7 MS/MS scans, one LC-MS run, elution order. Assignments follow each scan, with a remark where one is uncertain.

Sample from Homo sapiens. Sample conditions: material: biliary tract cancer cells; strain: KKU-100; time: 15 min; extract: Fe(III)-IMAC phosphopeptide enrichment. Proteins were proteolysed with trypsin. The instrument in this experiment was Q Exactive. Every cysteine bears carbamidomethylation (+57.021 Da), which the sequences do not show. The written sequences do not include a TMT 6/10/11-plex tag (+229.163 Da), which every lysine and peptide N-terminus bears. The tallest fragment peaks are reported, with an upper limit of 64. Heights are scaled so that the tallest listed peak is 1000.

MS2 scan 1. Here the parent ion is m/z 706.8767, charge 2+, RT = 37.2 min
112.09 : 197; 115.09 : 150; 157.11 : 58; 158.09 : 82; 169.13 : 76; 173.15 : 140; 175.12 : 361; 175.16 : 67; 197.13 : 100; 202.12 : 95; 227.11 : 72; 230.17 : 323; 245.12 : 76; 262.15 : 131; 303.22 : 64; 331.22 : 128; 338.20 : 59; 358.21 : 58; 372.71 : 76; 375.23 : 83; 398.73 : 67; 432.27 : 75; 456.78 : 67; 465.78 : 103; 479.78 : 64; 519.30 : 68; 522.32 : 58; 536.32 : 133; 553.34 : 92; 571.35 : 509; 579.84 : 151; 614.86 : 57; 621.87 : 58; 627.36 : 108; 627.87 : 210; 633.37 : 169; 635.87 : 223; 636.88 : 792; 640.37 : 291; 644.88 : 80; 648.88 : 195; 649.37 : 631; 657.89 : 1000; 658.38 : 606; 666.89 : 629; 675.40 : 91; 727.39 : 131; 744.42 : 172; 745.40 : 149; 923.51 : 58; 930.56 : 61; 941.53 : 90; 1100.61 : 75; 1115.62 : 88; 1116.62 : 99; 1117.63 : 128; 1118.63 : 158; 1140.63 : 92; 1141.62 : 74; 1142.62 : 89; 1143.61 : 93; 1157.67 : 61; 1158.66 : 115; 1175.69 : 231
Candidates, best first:
1. TTSRS[Phospho]PVLSR | 0.99
Formula: C53[13C]4H103N17[15N]O21P
Precursor mass error: +0.1 ppm
Matched intensity: 36%
Cleavages seen: 8 of 9
Measured neutral mass: 1411.739 Da
Fragment ions:
657.89,precursor-H3PO4^2
571.35,y5
175.12,y1
230.17,tag ion
640.37,y6-H3PO4
112.09,immonium R-NH3
744.42,b5-H3PO4
262.15,y2
331.22,b1
553.34,y5-H2O
675.40,b4
375.23,y3
158.09,y1-NH3
245.12,y2-NH3
372.71,b5-H3PO4^2
432.27,b2
519.30,b3
303.22,a1
358.21,y3-NH3
157.11,y1-H2O

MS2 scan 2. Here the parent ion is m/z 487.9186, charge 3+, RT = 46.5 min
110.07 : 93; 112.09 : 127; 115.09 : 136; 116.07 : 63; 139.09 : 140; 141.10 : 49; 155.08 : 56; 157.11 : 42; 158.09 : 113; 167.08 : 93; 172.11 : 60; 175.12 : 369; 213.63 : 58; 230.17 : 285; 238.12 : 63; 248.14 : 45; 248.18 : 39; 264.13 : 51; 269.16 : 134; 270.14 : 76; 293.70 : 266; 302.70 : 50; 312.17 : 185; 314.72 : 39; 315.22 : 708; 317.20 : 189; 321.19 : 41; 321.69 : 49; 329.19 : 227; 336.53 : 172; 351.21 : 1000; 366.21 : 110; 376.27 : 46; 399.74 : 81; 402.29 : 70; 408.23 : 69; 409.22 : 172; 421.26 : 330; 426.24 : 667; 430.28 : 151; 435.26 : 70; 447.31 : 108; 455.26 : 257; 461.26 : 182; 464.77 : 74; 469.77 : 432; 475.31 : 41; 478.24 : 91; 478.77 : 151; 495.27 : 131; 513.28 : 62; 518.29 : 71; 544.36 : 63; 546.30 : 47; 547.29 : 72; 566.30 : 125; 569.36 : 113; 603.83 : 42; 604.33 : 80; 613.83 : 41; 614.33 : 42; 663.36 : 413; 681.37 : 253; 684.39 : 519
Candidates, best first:
1. SLRDPAS[Phospho]PPGR | 0.99
Formula: C56[13C]4H102N18[15N]O21P
Precursor mass error: -0.0 ppm
Matched intensity: 62%
Cleavages seen: 9 of 10
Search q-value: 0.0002
Measured neutral mass: 1460.734 Da
Fragment ions:
351.21,b4^2
426.24,y4
684.39,b4-NH3
469.77,b7-H3PO4^2
663.36,y7-H3PO4
175.12,y1
230.17,tag ion
293.70,b3^2
455.26,precursor-H3PO4^3
329.19,y3
317.20,b1
312.17,y3-NH3
409.22,y4-NH3
430.28,b2
495.27,y5-H3PO4
112.09,immonium R-NH3
566.30,y6-H3PO4
569.36,b3-NH3
158.09,y1-NH3
399.74,b5^2
518.29,b8-H3PO4^2
402.29,a2
435.26,b6^2
408.23,y4-H2O
213.63,y4^2
155.08,int(PG)
248.14,y5-H3PO4^2
157.11,y1-H2O

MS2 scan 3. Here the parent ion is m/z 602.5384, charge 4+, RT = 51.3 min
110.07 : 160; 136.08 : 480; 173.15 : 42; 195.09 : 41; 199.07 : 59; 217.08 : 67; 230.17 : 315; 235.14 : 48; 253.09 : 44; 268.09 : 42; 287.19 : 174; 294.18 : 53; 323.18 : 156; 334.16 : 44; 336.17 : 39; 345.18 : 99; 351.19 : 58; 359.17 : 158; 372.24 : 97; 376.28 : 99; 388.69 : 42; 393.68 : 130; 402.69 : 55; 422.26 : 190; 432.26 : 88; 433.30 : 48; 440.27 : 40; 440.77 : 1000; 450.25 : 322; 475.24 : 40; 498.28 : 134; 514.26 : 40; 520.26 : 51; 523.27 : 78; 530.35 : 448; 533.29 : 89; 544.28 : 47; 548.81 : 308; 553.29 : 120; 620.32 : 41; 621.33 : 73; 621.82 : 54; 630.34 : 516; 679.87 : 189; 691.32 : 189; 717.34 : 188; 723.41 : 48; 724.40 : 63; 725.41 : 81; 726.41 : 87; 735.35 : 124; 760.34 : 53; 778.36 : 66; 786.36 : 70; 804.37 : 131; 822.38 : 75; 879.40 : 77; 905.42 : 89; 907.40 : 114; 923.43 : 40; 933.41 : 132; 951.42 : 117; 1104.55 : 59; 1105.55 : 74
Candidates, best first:
1. GYT[Phospho]SDSEVYTDHGRPGK | 0.60
2. GYTS[Phospho]DSEVYTDHGRPGK | 0.25
3. GYTSDS[Phospho]EVYTDHGRPGK | 0.10
Localization is not certain.
Measured neutral mass: 2406.124 Da
Fragment ions (top candidate):
440.77,y6^2
630.34,y9^2
136.08,immonium Y
530.35,y3
450.25,b2
230.17,tag ion
548.81,y8^2
422.26,a2
679.87,y10^2
287.19,b1
110.07,immonium H
498.28,y7^2
735.35,b5-H3PO4
951.42,b7-H3PO4
376.28,y1
372.24,y5^2
533.29,b3-H3PO4
432.26,y6-NH3^2
822.38,b6-H3PO4
621.33,y9-H2O^2
217.08,int(SE)
199.07,int(SE-H2O)
351.19,int(HGR)
621.82,y9-NH3^2
294.18,y6^3
433.30,y2
253.09,int(DH)
620.32,b4-H3PO4
195.09,int(HG)

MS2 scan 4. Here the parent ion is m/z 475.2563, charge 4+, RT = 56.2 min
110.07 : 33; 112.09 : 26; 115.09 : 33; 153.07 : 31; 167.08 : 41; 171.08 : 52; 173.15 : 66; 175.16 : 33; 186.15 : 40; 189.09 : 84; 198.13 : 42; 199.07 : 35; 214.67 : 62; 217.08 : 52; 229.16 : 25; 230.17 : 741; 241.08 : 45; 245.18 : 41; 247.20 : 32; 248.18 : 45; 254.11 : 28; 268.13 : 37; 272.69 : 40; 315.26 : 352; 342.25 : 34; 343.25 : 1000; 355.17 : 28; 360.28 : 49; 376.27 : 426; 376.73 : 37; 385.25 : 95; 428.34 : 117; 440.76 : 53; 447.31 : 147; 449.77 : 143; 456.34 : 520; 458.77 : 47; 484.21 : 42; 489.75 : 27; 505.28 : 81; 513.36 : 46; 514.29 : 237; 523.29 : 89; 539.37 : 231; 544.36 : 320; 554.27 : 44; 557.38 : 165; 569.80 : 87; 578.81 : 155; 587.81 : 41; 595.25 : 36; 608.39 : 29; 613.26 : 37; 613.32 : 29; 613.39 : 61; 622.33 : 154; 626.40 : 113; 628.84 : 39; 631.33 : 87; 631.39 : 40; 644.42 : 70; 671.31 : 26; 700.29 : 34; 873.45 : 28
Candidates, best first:
1. LITSEEERS[Phospho]PAK | 0.98
Formula: C73[13C]8H139N18[15N]2O29P
Precursor mass error: -0.1 ppm
Matched intensity: 77%
Cleavages seen: 7 of 11
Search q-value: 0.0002
Measured neutral mass: 1896.996 Da
Fragment ions:
343.25,b1
230.17,tag ion
456.34,b2
376.27,y1
315.26,a1
544.36,y3
514.29,y7-H3PO4^2
539.37,b3-H2O
557.38,b3
578.81,y8-H3PO4^2
622.33,y9-H3PO4^2
447.31,y2
449.77,y6-H3PO4^2
428.34,a2
626.40,b4-H2O
385.25,y5-H3PO4^2
189.09,int(TS)
644.42,b4
613.39,y4-H3PO4
217.08,int(SE)
171.08,int(TS-H2O)
554.27,y7-H2O^2
272.69,y3^2
628.84,b9-H3PO4^2
199.07,int(SE-H2O)
489.75,y6-H2O^2
112.09,immonium R-NH3
671.31,y9^2

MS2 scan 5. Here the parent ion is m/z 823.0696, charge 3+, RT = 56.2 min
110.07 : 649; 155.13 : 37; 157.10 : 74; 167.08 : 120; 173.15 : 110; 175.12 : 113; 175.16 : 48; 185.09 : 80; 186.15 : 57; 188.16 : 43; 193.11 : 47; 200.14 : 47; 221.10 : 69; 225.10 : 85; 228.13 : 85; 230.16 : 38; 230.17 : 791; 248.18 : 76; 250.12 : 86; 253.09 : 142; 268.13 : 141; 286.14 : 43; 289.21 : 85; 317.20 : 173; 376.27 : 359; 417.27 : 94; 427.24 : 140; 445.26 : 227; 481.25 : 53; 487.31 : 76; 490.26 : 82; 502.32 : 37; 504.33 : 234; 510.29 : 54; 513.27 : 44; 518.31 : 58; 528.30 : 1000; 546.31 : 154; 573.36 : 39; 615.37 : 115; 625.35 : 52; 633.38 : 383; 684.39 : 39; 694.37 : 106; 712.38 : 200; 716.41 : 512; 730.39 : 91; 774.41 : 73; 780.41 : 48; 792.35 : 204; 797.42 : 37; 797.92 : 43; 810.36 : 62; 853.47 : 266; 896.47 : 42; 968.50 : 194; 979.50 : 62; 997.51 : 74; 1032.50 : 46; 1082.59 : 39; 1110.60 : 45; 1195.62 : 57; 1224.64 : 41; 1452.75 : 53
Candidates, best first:
1. SQTPS[Phospho]PSTLNIDHM[Oxidation]EQK | 0.55
2. SQT[Phospho]PSPSTLNIDHM[Oxidation]EQK | 0.30
3. SQTPSPS[Phospho]TLNIDHM[Oxidation]EQK | 0.10
Localization is not certain.
Measured neutral mass: 2466.187 Da
Fragment ions (top candidate):
528.30,b3-H2O
230.17,tag ion
110.07,immonium H
716.41,y4-CH4SO
633.38,y3
376.27,y1
853.47,y5-CH4SO
504.33,y2
445.26,b2
792.35,b5-H2O
712.38,b5-H3PO4
968.50,y6-CH4SO
317.20,b1
546.31,b3
253.09,int(DH)
268.13,int(PST-H2O)
167.08,int(PS-H2O)
615.37,y3-H2O
417.27,a2
228.13,int(LN)
289.21,a1
225.10,int(DH-CO)
185.09,int(PS)
487.31,y2-NH3
997.51,b8-H3PO4
157.10,int(PS-CO)
810.36,b5
518.31,a3
1195.62,y8-CH4SO
1452.75,b12-H3PO4
625.35,b4-H2O
780.41,y4
200.14,int(LN-CO)
1032.50,y6
1110.60,b9-H3PO4
513.27,int(PSTLN)
286.14,int(PST)
896.47,b7-H3PO4
1224.64,b10-H3PO4

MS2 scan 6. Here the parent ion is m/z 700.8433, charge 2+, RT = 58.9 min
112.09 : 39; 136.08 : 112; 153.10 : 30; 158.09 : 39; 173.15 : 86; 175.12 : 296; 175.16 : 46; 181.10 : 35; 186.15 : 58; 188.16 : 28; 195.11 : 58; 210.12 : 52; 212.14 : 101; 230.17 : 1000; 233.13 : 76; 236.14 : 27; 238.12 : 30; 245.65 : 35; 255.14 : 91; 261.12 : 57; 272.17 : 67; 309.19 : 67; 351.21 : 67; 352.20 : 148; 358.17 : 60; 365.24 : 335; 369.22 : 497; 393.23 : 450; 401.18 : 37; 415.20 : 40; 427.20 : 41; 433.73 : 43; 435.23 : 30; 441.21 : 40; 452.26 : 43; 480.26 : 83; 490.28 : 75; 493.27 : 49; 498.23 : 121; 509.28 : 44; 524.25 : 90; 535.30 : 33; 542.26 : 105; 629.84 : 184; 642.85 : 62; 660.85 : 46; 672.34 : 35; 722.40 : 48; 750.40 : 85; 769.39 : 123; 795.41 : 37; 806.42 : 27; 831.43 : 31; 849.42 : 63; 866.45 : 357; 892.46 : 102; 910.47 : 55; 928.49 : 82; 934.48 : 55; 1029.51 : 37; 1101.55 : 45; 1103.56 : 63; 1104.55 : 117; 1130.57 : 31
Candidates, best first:
1. YPPYTT[Phospho]PPR | 0.98
Formula: C60[13C]4H95N13[15N]O19P
Precursor mass error: -1.4 ppm
Matched intensity: 54%
Cleavages seen: 6 of 8
Measured neutral mass: 1399.672 Da
Fragment ions:
230.17,tag ion
369.22,y3
393.23,b1
365.24,a1
175.12,y1
352.20,y3-NH3
136.08,immonium Y
255.14,y2-NH3
750.40,b4
490.28,b2
351.21,y3-H2O
272.17,y2
358.17,int(PPY)
910.47,y8-H3PO4
934.48,b6-H3PO4
722.40,a4
452.26,y4-H3PO4
112.09,immonium R-NH3
158.09,y1-NH3

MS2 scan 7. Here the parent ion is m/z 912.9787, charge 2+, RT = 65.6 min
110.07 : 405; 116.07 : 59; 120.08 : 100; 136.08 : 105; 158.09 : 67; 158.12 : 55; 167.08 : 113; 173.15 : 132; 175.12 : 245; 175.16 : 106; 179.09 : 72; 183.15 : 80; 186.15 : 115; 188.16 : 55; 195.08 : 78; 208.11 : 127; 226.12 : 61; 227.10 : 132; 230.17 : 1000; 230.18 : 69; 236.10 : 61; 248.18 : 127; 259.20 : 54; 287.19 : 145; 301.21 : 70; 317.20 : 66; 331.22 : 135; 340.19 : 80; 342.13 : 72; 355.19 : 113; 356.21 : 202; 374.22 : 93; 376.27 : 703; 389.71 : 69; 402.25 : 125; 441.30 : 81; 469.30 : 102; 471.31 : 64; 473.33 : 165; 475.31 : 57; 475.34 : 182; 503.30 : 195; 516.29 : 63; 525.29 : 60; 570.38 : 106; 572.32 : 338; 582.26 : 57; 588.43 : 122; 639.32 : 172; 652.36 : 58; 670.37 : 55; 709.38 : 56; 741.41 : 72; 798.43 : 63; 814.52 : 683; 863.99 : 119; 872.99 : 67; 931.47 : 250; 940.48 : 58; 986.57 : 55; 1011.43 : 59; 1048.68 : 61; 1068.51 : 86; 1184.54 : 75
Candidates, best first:
1. GSLS[Phospho]NAGDPEIVK | 0.65
2. GS[Phospho]LSNAGDPEIVK | 0.30
Localization is not certain.
Measured neutral mass: 1823.943 Da
Fragment ions (top candidate):
230.17,tag ion
376.27,y1
814.52,y5
356.21,b2-H2O
475.34,y2
287.19,b1
588.43,y3
863.99,precursor-H3PO4^2
469.30,b3-H2O
374.22,b2
340.19,int(PEI)
741.41,b6-H3PO4
342.13,int(DPE)
798.43,b7-H3PO4
1011.43,b8
670.37,b5-H3PO4
986.57,y7
259.20,a1